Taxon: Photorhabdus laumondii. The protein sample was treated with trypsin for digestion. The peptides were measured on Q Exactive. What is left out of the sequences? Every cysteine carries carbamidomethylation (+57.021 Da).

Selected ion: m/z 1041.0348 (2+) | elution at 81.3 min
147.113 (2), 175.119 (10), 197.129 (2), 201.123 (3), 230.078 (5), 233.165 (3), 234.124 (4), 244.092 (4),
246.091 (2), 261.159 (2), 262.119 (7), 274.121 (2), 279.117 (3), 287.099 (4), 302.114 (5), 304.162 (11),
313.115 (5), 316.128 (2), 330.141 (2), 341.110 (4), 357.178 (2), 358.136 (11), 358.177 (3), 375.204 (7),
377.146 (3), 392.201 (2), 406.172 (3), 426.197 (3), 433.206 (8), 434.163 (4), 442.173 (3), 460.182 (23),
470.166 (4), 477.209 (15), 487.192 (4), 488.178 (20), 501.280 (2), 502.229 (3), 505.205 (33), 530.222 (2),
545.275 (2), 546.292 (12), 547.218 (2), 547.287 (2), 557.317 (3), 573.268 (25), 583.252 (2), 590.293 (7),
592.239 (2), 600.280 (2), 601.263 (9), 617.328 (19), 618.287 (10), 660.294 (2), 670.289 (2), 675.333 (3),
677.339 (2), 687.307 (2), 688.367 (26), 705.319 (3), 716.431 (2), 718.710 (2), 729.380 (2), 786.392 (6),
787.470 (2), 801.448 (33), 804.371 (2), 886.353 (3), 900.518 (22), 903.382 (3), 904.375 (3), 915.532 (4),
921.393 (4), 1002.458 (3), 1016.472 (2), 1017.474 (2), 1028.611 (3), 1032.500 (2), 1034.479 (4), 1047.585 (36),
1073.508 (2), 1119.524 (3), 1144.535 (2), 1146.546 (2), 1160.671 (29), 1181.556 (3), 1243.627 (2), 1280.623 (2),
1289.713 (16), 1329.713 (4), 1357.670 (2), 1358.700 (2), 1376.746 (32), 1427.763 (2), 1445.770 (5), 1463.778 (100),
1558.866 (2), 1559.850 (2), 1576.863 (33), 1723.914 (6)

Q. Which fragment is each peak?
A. 175.119 -> y1 +R | 304.162 -> y2 +E | 433.206 -> y3 +E | 546.292 -> y4 +L | 617.328 -> y5 +A | 688.367 -> y6 +A | 801.448 -> y7 +L | 900.518 -> y8 +V | 1047.585 -> y9 +F | 1160.671 -> y10 +L | 1289.713 -> y11 +E | 1376.746 -> y12 +S | 1463.778 -> y13 +S | 1576.863 -> y14 +I | 244.092 -> b3 +AGD | 358.136 -> b4 +N | 505.205 -> b5 +F | 618.287 -> b6 +I | 705.319 -> b7 +S | 921.393 -> b9 +SE | 1034.479 -> b10 +L | 1181.556 -> b11 +F | 1280.623 -> b12 +V | 1445.770 -> y13-18 | 1558.866 -> y14-18 | 1559.850 -> y14-17 | 341.110 -> b4-17 | 487.192 -> b5-18 | 488.178 -> b5-17 | 600.280 -> b6-18 | 601.263 -> b6-17 | 687.307 -> b7-18 | 903.382 -> b9-18 | 904.375 -> b9-17 | 1016.472 -> b10-18 | 330.141 -> a4 | 477.209 -> a5 | 590.293 -> a6 | 201.123 -> int IS | 230.078 -> int DN | 233.165 -> int FI-28 | 234.124 -> int NF-28 | 261.159 -> int FI | 262.119 -> int NF | 287.099 -> int GDN | 375.204 -> int NFI | 377.146 -> int DNF | 434.163 -> int GDNF | 547.287 -> y4 iso1 | 1017.474 -> b10-18 iso1

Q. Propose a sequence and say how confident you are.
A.
* AGDNFISSELFVLAALEER: 99%

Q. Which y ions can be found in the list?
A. y1, y2, y3, y4, y5, y6, y7, y8, y9, y10, y11, y12, y13 and y14.

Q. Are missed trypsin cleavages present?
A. There are none.

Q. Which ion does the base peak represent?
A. Peak at m/z 1463.778, assigned y13: the last 13 residues (SSELFVLAALEER), charge 1+.

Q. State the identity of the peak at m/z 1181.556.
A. m/z 1181.556 is assigned as b11, that is, the first 11 residues (AGDNFISSELF), charge 1+.